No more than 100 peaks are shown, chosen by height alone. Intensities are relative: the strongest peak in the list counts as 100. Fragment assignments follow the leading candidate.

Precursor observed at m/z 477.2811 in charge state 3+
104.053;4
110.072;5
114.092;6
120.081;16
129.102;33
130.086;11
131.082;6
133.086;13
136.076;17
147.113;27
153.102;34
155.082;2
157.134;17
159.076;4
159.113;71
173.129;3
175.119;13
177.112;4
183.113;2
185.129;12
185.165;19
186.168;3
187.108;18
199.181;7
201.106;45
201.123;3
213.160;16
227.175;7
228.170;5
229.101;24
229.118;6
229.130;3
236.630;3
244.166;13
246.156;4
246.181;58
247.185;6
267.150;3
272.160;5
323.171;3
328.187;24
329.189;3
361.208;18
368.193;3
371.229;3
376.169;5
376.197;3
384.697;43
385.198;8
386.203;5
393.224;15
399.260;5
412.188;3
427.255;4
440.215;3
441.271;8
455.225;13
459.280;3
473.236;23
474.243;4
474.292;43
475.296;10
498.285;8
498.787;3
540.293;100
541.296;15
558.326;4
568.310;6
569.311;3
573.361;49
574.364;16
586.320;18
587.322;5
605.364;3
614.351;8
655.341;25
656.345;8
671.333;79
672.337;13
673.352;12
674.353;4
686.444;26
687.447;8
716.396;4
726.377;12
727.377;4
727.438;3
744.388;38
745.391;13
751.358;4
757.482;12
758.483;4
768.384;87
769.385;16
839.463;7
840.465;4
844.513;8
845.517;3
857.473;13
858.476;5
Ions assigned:
246.181,y2
573.361,y5
474.292,y4
744.388,b8
129.102,y1-H2O
147.113,y1
686.444,y6
655.341,b7-H2O
328.187,VLD internal
473.236,b5
586.320,b6
361.208,y3
574.364,y5 M+1
120.081,b3-H2O 2+
455.225,b5-H2O
745.391,b8 M+1
857.473,b9
726.377,b8-H2O
673.352,b7
757.482,y7
130.086,y1-NH3
475.296,y4 M+1
614.351,y12-NH3 2+
687.447,y6 M+1
844.513,y8
441.271,LVLD internal
656.345,b7-H2O M+1
839.463,b9-H2O
568.310,b6-H2O
247.185,y2 M+1
587.322,b6 M+1
228.170,y2-H2O
272.160,LSA internal
858.476,b9 M+1
727.377,b8-H2O M+1
840.465,b9-H2O M+1
474.243,b5 M+1
427.255,VLDV internal
558.326,a6
716.396,a8
674.353,b7 M+1
758.483,y7 M+1
845.517,y8 M+1
371.229,SALV internal
329.189,VLD internal M+1
569.311,b6-H2O M+1
368.193,b4-H2O
Sequence: KGAESLSALVLDVK (99%)
Modifications: none
Matched intensity: 44%
Backbone bonds with an ion: 9 of 13
Precursor neutral mass: 1428.821 Da
Order not shown by the fragments: K1-S5
Looks chimeric with: SVPMFFAR, charge 2, m/z 477.75; its peaks: y1 175.119, b2 187.108, y2 246.156, y3 393.224, y4 540.293, y5 671.333, y6 768.384

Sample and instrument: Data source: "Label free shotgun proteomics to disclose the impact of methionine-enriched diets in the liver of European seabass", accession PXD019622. Origin (species): Dicentrarchus labrax. Sample conditions: material: liver; time: 85 days of feeding. Proteins were proteolysed with trypsin. The peptides were measured on Q Exactive.